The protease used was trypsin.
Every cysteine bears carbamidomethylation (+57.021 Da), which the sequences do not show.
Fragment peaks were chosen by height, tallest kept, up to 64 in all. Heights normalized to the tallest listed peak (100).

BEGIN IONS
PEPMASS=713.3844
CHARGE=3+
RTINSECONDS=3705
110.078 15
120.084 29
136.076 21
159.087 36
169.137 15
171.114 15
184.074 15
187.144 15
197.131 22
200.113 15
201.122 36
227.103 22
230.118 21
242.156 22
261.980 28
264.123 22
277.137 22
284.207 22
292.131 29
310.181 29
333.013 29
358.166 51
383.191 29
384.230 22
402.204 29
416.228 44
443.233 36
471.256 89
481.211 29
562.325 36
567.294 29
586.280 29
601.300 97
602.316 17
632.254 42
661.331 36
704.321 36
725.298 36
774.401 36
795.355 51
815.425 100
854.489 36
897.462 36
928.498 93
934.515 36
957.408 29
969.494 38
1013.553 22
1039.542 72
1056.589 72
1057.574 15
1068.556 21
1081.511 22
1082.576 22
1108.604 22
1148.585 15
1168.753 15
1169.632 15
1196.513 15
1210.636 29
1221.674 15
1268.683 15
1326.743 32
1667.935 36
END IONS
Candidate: SAAQLPLSNSLQLTLYQYK
Confidence: 90%
Calculated monoisotopic mass: 2137.1419 Da
Intensity explained: 35%
Backbone bonds with an ion: 8 of 18
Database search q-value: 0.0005
Neutral mass: 2137.131 Da
Order not fixed by the main ion series: S1-Q4, P6-S10, T14-L15, Y16-Q17, Y18-K19
Interpreted peaks: 310.181: y2+; 601.300: y4+; 815.425: y6+; 928.498: y7+; 1056.589: y8+; 1169.632: y9+; 358.166: b4+; 471.256: b5+; 969.494: b10+; 1082.576: b11+; 1210.636: b12+; 1039.542: y8-NH3+; 136.076: immonium Y